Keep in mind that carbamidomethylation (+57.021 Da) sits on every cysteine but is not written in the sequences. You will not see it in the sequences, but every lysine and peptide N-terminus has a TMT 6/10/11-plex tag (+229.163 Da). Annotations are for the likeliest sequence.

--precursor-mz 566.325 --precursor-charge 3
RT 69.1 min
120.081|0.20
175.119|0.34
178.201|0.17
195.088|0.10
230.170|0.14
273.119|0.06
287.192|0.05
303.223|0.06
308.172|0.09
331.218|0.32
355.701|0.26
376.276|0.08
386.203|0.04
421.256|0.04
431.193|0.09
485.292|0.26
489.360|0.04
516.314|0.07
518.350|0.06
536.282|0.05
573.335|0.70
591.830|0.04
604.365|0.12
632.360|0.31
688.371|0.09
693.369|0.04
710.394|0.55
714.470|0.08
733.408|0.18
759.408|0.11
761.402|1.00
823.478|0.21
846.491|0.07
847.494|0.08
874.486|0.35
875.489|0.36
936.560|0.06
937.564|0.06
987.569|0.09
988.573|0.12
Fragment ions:
- 761.402: b5
- 573.335: y5
- 710.394: y6
- 875.489: b6+i
- 874.486: b6
- 175.119: y1
- 331.218: b1
- 632.360: b4
- 485.292: b3
- 355.701: y6^2
- 823.478: y7
- 120.081: immonium F
- 733.408: a5
- 230.170: intact tag
- 604.365: a4
- 195.088: internal-HG
- 308.172: internal-IHG
- 987.569: b7
- 431.193: internal-PGFE
- 847.494: a6+i
- 846.491: a6
- 516.314: y4
- 303.223: a1
- 937.564: y8+i
- 936.560: y8
- 273.119: y2-17
- 421.256: internal-IIHG
- 693.369: y6-17
- 386.203: y3-17
Top hit: TPGFEIIHGLLDR (confident)
Modifications: only the fixed ones
Molecular formula: C75[13C]4H126N19[15N]O21
Theoretical neutral mass: 1695.9511 Da
Cleavages seen: 9 of 12
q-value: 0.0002
Species: Mus musculus
Precursor neutral mass: 1695.953 Da
Residues the ladder does not order: P2-G3, L10-D12

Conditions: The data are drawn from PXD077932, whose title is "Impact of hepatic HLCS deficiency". Species of origin: Mus musculus. Sample details: run type: fraction series; material: liver; genotype: Hlcs floxed; time: 24 h fasted; tmt mix: eGFP-injected control and iCre-injected Hlcs liver knockout; fraction: 10. Protein digestion was performed with trypsin. Mass spectrometer: Orbitrap Fusion Lumos. Fragmentation method: HCD.